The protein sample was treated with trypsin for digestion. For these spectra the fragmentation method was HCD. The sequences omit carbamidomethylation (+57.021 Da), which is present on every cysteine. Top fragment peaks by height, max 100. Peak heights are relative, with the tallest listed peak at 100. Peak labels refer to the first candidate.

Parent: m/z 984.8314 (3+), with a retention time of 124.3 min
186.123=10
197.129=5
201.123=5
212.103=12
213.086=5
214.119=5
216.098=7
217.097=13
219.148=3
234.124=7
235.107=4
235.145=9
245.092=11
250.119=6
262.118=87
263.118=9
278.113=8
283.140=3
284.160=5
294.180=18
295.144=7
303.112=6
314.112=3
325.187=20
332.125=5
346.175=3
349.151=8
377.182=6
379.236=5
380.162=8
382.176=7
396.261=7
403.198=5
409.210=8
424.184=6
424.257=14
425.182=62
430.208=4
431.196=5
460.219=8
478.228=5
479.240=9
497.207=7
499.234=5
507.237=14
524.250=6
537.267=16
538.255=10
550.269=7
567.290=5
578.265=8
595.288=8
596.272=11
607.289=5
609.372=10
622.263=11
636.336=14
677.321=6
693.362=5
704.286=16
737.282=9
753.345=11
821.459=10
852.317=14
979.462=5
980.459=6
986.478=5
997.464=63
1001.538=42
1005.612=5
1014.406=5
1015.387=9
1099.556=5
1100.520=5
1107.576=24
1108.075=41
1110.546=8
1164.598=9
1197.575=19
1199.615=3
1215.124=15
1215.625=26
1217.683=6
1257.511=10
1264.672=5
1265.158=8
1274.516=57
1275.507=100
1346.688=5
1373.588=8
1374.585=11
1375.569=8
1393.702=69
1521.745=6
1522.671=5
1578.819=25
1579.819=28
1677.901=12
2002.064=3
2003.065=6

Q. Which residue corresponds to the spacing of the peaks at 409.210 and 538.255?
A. Measured gap 129.045 versus residue mass 129.043: a match to glutamate (E).

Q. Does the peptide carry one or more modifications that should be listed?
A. The answer is no.

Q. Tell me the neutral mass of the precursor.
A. The expression (m/z − 1.00728) × 3 evaluates to 2951.472 Da.

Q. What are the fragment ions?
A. 262.118 [b_2], 1393.702 [y_12], 997.464 [y_8], 425.182 [b_3], 1001.538 [y_18++], 1108.075 [y_20++ iso1], 1579.819 [y_14 iso1], 1215.625 [y_22++ iso1], 1578.819 [y_14], 1107.576 [y_20++], 325.187 [internal PNL], 1197.575 [y_10], 294.180 [y_2], 704.286 [internal PFSQED], 537.267 [internal PDPNL], 1215.124 [y_22++], 636.336 [internal PDPNLV], 424.257 [internal PNLV], 217.097 [internal FS-H2O], 212.103 [internal NP], 1677.901 [y_15], 245.092 [b_2-NH3], 753.345 [y_6], 186.123 [internal GK], 609.372 [internal PNLVGK], 538.255 [y_4], 1164.598 [y_21++], 1110.546 [y_9], 409.210 [y_3], 278.113 [internal NY], 460.219 [internal PFSQ], 216.098 [internal TN], 234.124 [a_2], 2003.065 [y_18 iso1], 250.119 [internal NY-CO], 377.182 [internal NYV], 980.459 [y_8-H2O iso1], 524.250 [b_4], 424.184 [internal NPDP], 979.462 [y_8-H2O], 201.123 [internal VT], 499.234 [y_8++], 478.228 [internal NYVT], 607.289 [b_5-H2O], 197.129 [internal PV], 1264.672 [y_23++], 213.086 [internal PD], 284.160 [internal PVS], 235.107 [internal FS], 2002.064 [y_18], 1199.615 [b_22-NH3++]

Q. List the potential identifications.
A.
* FNYVTNPDPNLVGKPVSLPFSQEDFK 99%

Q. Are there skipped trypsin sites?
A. The peptide contains none.

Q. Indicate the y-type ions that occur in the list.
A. y2, y3, y4, y6, y8, y9, y10, y12, y14, y15, y18, y20, y21, y22 and y23.